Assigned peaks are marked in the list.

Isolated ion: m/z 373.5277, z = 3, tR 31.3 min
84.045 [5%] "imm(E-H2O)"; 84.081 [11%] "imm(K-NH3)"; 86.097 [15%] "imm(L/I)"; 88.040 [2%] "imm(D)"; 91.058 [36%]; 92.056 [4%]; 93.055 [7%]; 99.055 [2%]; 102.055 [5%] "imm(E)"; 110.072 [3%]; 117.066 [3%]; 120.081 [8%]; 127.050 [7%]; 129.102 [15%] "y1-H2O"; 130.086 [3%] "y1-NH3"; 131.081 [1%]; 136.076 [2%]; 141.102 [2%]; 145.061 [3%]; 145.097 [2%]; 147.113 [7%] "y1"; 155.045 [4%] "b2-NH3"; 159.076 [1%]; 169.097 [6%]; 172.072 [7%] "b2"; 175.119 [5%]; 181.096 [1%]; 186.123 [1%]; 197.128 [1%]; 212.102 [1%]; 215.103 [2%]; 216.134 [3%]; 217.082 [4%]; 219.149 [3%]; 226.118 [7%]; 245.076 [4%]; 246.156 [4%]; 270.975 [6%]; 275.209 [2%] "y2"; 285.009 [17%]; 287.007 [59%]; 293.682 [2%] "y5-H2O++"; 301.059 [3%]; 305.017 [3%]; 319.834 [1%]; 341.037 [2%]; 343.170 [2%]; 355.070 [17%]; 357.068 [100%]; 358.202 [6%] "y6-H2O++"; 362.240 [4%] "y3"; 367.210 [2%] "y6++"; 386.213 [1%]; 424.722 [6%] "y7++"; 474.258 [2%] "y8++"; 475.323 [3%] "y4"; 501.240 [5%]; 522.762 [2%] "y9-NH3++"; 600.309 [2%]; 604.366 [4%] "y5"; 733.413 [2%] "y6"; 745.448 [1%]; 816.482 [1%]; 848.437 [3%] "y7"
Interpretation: GNVDEELSKK [almost certain]
Modifications: none
Error: -0.2 ppm
Bond coverage: 8 of 9
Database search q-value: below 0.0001
From protein: Protein phosphatase inhibitor 2 (PPP1R2, P41236)
Species: Homo sapiens
Precursor neutral mass: 1117.561 Da
Order taken from the database: G1-N2

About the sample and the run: The study covers Homo sapiens and Mus musculus. The protease here was trypsin. Spectra from Q Exactive.